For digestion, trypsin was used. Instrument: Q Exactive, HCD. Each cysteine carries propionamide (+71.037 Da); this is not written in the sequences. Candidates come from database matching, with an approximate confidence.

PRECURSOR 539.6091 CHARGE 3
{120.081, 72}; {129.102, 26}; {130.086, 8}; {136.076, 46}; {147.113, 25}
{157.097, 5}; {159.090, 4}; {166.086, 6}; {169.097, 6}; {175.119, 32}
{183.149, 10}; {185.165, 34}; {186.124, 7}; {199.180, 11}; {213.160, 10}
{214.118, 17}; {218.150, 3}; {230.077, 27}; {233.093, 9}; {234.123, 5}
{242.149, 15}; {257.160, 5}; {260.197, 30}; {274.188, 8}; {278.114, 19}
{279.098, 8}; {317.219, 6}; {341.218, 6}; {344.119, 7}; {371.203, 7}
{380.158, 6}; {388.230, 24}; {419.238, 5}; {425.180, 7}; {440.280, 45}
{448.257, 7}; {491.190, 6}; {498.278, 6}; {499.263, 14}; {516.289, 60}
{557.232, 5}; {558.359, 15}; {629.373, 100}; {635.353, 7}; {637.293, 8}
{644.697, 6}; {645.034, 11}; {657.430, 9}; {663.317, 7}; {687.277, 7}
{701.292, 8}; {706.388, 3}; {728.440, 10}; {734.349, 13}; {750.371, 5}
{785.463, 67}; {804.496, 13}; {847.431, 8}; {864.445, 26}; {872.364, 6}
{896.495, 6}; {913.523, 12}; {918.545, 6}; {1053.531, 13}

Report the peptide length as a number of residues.
15 residues in total.

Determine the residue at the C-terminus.
R = arginine.

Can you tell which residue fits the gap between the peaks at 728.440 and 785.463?
Here the gap is 57.023, a match for glycine (G) with its residue mass of 57.021.

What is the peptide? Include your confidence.
GGVNDNFQGVLQNVR
Reliability: confident
Runners-up: nothing close

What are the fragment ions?
120.08: imm(F), 129.10: int(GV-CO), 157.10: int(GV), 175.12: y1, 185.17: int(VL-CO), 186.12: a3, 213.16: int(VL), 214.12: b3, 230.08: int(ND), 242.15: int(LQ), 257.16: y2-NH3, 274.19: y2, 341.22: int(VLQ), 344.12: int(NDN), 371.20: y3-NH3, 388.23: y3, 425.18: b5-H2O, 491.19: int(NDNF), 498.28: y4-H2O, 499.26: y4-NH3, 516.29: y4, 557.23: b6, 629.37: y5, 687.28: b7-NH3, 728.44: y6, 785.46: y7, 896.50: y8-NH3, 913.52: y8